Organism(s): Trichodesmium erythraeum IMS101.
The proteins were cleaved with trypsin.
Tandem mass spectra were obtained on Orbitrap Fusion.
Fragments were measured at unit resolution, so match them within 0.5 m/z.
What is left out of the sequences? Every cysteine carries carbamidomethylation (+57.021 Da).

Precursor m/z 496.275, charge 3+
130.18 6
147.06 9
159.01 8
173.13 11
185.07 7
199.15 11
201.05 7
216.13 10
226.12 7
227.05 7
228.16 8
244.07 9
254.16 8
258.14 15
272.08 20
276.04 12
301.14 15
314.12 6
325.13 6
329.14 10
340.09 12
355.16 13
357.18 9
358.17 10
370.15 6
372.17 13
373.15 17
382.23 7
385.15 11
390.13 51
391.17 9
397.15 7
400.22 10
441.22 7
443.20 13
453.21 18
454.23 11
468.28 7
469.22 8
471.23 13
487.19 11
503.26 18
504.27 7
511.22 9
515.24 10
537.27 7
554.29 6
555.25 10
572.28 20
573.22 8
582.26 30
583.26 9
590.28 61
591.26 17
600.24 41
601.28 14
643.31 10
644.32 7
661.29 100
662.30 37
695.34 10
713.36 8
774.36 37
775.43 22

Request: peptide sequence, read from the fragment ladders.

The 3+ precursor at m/z 496.275 corresponds to a neutral mass of 1485.803 Da.

The y ladder begins at 19.018 (water plus a proton) and is read from the C-terminus:
y1 147.06: +128.04 = K/Q
y2 276.04: +128.98 = E
y3 390.13: +114.09 = N
y4 503.26: +113.13 = L/I
y5 590.28: +87.02 = S
y6 661.29: +71.01 = A
y7 774.36: +113.07 = L/I
Interval from the last y ion to the full peptide (MH+): 712.45 = an unassigned stretch

Here is the b series, read from the N-terminus and starting from a proton (1.007):
b2 159.01: +158.00 = maybe A + S, or G + T; order not shown
b3 216.13: +57.12 = G
b4 329.14: +113.01 = L/I
b5 400.22: +71.08 = A
b6 471.23: +71.01 = A
b7 600.24: +129.01 = E
b8 713.36: +113.12 = L/I

These steps get as far as <gap 158.00>GLAAELLASLNE(K/Q), leaving the gaps open. Any L could be I.

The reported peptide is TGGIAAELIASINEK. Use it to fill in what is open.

TG weighs 158.069, for the gap of 158.00.
The peptide's calculated mass is 1485.804 Da.

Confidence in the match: 99%
Assigned peaks: y1+ = 147.06, b2+ = 159.01, b3+ = 216.13, y2-H2O+ = 258.14, y2+ = 276.04, a4+ or b7++ = 301.14, b4+ = 329.14, b8++ = 357.18, y3-H2O+ or a5+ = 372.17, y3-NH3+ = 373.15, b5-H2O+ = 382.23, y3+ = 390.13, y3+ 13C = 391.17, b5+ = 400.22, a6+ = 443.20, b6-H2O+ = 453.21, b6+ = 471.23, y4+ = 503.26, y4+ 13C = 504.27, b7-H2O+ = 582.26, b7-H2O+ 13C = 583.26, y5+ = 590.28, y5+ 13C = 591.26, b7+ = 600.24, b7+ 13C = 601.28, y6-H2O+ = 643.31, y6+ = 661.29, y6+ 13C = 662.30, b8-H2O+ = 695.34, b8+ = 713.36, y7+ = 774.36, y7+ 13C = 775.43